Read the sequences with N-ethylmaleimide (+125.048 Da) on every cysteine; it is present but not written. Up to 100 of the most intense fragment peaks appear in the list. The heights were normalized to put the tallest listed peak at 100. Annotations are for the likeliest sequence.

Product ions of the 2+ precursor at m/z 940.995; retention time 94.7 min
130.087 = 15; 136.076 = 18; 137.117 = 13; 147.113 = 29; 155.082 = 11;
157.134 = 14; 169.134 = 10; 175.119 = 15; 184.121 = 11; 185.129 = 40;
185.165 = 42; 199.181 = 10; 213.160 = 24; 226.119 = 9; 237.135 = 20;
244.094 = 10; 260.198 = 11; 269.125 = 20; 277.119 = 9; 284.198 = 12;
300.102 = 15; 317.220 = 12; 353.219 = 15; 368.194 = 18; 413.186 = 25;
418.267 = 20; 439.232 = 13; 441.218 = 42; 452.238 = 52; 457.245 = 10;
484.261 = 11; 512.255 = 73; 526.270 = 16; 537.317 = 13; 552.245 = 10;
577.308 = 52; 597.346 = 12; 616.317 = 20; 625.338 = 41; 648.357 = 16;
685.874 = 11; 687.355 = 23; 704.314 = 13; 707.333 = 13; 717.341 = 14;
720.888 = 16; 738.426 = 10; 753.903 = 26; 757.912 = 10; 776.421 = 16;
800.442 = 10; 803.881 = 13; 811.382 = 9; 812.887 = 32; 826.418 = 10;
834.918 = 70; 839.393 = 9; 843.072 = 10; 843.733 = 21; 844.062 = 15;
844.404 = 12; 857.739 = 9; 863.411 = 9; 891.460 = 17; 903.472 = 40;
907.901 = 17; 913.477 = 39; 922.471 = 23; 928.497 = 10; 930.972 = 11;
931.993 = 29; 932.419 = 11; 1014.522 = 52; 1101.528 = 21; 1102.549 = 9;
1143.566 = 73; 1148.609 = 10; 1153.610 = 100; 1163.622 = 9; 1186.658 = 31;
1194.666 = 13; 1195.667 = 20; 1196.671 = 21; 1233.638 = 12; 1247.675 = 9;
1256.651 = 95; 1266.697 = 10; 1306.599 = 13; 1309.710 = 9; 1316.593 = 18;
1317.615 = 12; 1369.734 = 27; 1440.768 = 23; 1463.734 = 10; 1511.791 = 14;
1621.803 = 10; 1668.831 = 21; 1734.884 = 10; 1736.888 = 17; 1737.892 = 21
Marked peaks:
147.11 y1
260.20 y2
317.22 y3
418.27 y4
648.36 y6
776.42 y7
913.48 y8
457.25 y8^2
1014.52 y9
1143.57 y10
1256.65 y11
1369.73 y12
1440.77 y13
720.89 y13^2
1668.83 y14
834.92 y14^2
891.46 y15^2
213.16 b2
441.22 b3
512.26 b4
625.34 b5
738.43 b6
1233.64 b10
1463.73 b12
1621.80 b14
1734.88 b15
130.09 y1-NH3
185.17 a2
484.26 a4
597.35 a5
931.99 prec-H2O^2
157.13 int AI-CO
185.13 int AI
300.10 int CA
413.19 int ICA
526.27 int ICAI
Sequence: VICAILETHQTETGIK (prob. 99%)
Monoisotopic mass: 1879.9713 Da; Protein: serine--tRNA ligase (SerRS, Q9VQL1); Position in protein: 437-452

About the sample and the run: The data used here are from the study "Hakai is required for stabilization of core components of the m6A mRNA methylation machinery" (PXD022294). Species sampled: Drosophila melanogaster. Proteolytic enzyme: trypsin. Acquisition details: instrument Q Exactive Plus, fragmentation HCD.